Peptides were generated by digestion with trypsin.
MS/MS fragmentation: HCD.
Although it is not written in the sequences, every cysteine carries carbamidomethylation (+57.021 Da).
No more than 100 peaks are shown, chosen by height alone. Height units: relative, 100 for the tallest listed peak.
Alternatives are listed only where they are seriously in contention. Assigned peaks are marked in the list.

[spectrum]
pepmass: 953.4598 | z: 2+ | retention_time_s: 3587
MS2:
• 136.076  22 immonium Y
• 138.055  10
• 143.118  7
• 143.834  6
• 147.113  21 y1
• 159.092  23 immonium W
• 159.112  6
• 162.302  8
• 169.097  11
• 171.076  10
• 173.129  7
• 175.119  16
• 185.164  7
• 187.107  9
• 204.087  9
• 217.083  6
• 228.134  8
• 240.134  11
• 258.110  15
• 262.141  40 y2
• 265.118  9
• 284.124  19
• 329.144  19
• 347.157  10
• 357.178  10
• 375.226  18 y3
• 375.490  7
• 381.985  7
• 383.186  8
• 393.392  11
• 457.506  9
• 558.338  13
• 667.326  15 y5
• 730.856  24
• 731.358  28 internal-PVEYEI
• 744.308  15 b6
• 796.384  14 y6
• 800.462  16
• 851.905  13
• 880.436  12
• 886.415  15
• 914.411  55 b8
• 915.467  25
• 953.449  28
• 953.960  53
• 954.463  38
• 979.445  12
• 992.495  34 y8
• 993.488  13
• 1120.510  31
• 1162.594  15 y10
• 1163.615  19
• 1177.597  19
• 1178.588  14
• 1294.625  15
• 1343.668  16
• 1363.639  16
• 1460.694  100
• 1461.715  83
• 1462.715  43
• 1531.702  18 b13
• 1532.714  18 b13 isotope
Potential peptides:
  FGWDTHGLPVEYEIDK [good]
Modifications: none
Chemical formula: C89H124N20O27
Calculated monoisotopic mass: 1904.8945 Da
Intensity explained: 28%
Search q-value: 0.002
Order taken from the database: F1-H6, G7-L8, P9-V10, Y12-E13